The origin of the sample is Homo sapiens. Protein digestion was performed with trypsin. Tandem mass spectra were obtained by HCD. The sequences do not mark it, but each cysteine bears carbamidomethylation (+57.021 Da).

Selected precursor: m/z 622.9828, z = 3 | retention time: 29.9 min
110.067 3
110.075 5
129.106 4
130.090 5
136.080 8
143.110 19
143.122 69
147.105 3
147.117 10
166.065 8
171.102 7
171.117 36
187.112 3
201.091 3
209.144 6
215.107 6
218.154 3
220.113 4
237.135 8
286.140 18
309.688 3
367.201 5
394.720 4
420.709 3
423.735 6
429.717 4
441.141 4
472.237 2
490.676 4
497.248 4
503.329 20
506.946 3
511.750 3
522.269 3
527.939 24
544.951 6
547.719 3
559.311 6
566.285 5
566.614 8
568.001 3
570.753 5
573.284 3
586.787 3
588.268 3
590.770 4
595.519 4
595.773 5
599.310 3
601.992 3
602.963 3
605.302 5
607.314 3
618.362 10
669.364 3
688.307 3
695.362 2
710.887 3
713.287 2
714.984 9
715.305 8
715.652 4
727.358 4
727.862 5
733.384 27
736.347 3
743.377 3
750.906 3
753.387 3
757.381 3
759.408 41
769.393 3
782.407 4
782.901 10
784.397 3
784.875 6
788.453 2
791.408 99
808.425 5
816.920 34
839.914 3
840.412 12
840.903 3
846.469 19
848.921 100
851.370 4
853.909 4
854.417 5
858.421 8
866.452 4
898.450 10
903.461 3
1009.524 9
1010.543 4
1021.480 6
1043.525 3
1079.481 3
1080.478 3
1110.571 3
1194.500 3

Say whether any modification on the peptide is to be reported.
Affirmative: oxidation on M5.

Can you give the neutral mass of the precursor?
Using (m/z − 1.00728) × 3, the mass is 1865.927 Da.

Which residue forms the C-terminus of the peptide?
K (lysine).

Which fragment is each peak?
y4 = 503.329, y5 = 618.362, y5++ = 309.688, y6 = 733.384, y6++ = 367.201, y7 = 846.469, y7++ = 423.735, y8 = 1009.524, y9 = 1110.571, y11++ = 669.364, y13++ = 791.408, y13+++ = 527.939, y14++ = 848.921, y14+++ = 566.285, y15++ = 898.450, y15+++ = 599.310, b3 = 286.140, b8 = 858.421, b8++ = 429.717, b9 = 1021.480, y3-NH3++ = 187.112, y13-CH4SO++ = 759.408, y13-H2O++ = 782.407, y13-NH3++ = 782.901, y14-CH4SO++ = 816.920, y14-H2O++ = 839.914, y15-CH4SO++ = 866.452, b8-H2O = 840.412, b8-H2O++ = 420.709, int. PM[Oxidation]RA = 472.237, int. PM[Oxidation]RAT = 573.284, int. PM[Oxidation]RATY = 736.347

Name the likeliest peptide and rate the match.
AVDPM[Oxidation]RATYLDDLRSK
Reliability: 99%